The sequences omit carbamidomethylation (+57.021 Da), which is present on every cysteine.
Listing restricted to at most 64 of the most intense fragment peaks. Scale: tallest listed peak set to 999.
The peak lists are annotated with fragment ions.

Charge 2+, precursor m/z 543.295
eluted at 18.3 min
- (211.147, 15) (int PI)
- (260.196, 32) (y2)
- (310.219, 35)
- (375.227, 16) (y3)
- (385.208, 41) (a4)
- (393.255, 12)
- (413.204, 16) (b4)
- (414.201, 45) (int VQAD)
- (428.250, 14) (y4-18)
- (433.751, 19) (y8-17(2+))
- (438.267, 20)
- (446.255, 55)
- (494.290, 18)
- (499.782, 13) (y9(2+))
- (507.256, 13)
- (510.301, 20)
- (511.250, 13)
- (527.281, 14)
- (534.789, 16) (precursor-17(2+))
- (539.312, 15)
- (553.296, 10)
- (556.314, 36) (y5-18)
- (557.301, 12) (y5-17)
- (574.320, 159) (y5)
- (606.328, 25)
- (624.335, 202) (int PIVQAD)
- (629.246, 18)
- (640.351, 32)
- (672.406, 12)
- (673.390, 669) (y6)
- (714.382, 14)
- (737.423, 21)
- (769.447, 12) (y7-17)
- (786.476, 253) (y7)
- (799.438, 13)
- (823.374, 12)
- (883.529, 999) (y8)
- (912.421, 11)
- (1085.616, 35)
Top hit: SDPIVQADIK [0.99]
Bond coverage: 7 of 9 | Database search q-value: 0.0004 | Specificity: one end was not made by the enzyme | Residues the ladder does not order: Q6-A7, I9-K10

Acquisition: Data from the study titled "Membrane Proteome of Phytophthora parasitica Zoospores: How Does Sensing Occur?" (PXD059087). The specimen is from Phytophthora nicotianae. Sample details: material: zoospore flagella membrane fraction; time: zoospore stage; medium: V8 liquid medium, then 2% water agar for 7 days, zoospores released in water; extract: membrane-enriched (Mem-PER), SDS-PAGE gel band in-gel tryptic digest. Cleavage enzyme: trypsin. Mass spectrometer used: timsTOF Pro.